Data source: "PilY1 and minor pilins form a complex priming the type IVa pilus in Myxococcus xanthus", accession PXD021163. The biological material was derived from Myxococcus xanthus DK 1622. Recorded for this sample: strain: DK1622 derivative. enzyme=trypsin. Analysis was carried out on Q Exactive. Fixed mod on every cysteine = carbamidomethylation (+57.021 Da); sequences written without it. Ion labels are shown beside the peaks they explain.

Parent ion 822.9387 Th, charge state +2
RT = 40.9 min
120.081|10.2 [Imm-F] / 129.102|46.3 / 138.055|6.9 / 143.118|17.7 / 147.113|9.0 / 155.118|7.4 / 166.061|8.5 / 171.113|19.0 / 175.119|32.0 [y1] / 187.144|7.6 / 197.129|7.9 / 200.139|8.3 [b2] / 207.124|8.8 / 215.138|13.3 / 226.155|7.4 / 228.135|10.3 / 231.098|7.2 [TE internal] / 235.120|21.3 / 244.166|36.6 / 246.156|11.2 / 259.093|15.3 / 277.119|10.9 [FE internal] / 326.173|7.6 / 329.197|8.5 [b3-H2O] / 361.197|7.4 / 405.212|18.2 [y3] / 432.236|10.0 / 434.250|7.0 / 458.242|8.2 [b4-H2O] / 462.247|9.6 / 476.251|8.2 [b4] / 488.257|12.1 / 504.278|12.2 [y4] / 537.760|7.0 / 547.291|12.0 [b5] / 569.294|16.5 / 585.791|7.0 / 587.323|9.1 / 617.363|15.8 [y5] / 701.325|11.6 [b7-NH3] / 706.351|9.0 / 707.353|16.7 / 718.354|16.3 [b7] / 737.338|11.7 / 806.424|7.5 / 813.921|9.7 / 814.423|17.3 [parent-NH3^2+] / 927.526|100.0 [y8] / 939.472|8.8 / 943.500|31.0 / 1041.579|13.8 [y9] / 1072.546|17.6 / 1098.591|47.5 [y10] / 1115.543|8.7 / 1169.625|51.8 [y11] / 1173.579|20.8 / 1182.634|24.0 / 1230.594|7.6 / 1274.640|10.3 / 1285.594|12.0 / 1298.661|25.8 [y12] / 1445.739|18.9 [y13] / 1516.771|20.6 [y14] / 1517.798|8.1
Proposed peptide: KAFEAGNPNVLVTER
Confidence: 0.99
Theoretical neutral mass: 1643.8631 Da; Precursor error: -0.2 ppm; Cleavages seen: 11 of 14; From protein: 3-deoxy-8-phosphooctulonate synthase (kdsA, Q1DDB8); Residues: 155-169; Order taken from the database: P8-V10, T13-E14